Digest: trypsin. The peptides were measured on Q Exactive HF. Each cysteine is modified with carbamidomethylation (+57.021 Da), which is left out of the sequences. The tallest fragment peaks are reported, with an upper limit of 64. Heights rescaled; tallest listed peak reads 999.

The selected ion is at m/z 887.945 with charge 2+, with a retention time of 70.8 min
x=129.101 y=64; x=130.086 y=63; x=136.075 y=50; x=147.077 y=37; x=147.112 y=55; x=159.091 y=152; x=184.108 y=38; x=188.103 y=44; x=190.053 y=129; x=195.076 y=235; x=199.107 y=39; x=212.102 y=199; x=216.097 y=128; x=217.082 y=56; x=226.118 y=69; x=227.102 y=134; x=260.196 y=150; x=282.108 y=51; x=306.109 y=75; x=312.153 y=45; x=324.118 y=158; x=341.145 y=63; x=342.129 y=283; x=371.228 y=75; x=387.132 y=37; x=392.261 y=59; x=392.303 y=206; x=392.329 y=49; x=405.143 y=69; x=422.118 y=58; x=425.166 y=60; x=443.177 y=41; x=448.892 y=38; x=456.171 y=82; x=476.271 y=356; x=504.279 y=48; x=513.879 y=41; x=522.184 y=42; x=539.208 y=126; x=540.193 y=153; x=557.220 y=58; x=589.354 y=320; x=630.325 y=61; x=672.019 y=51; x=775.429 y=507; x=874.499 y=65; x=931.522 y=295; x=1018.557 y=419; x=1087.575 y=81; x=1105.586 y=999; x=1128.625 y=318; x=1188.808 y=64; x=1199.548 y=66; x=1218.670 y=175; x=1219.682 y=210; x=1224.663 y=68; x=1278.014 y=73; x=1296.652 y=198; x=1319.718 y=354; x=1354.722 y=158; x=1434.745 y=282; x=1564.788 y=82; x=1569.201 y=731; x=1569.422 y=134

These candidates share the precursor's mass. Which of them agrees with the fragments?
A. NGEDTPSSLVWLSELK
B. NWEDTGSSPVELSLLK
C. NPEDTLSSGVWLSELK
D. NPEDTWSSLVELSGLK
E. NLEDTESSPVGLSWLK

Candidate C. b and y ions matched: 6 for A, 2 for B, 16 for C, 9 for D and 2 for E.

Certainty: 0.99
Assignments: 129.101 y1-H2O; 130.086 y1-NH3; 147.112 y1; 159.091 Imm-W; 184.108 a2; 195.076 b2-NH3; 199.107 internal PE-CO; 212.102 b2; 217.082 internal DT; 227.102 internal PE; 260.196 y2; 324.118 b3-NH3; 341.145 b3; 342.129 internal PED; 371.228 y3-H2O; 443.177 internal PEDT; 456.171 b4; 476.271 y4; 539.208 b5-H2O; 540.193 b5-NH3; 557.220 b5; 589.354 y5; 775.429 y6; 874.499 y7; 931.522 y8; 1018.557 y9; 1087.575 y10-H2O; 1105.586 y10; 1218.670 y11; 1219.682 y11 M+1; 1319.718 y12; 1434.745 y13